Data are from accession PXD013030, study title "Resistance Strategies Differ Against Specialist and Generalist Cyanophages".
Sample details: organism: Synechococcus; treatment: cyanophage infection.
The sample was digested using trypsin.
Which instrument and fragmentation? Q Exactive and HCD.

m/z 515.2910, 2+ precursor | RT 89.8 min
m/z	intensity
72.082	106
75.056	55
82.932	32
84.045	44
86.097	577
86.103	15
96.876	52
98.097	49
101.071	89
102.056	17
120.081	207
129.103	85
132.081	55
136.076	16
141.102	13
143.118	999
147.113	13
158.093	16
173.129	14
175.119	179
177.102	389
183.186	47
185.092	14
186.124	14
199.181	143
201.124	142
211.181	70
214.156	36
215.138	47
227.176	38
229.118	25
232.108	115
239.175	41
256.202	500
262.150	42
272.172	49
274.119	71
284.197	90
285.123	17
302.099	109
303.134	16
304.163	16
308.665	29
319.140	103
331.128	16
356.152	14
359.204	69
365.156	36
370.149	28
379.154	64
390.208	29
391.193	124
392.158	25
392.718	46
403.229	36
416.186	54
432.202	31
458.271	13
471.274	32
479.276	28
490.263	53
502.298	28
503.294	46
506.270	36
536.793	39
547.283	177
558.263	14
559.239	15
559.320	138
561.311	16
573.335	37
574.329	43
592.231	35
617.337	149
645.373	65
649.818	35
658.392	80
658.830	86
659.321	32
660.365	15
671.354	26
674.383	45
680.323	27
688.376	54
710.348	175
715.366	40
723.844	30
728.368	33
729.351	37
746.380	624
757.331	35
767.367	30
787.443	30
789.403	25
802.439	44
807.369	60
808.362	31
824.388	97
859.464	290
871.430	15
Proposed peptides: {"[Carbamidomethyl]-ILENLQSR": "likely"}
Observed mass: 1028.567 Da
Fragment annotation: {"a1": 143.118, "y6": 746.380, "imm. L/I": 86.097, "a2": 256.202, "y7": 859.464, "y1": 175.119, "y5": 617.337, "b2": 284.197, "imm. Q": 101.071, "y4": 503.294, "imm. E-18": 84.045, "y2": 262.150, "y6-17": 729.351, "y6-18": 728.368, "y3": 390.208, "imm. E": 102.056, "y1-17": 158.093}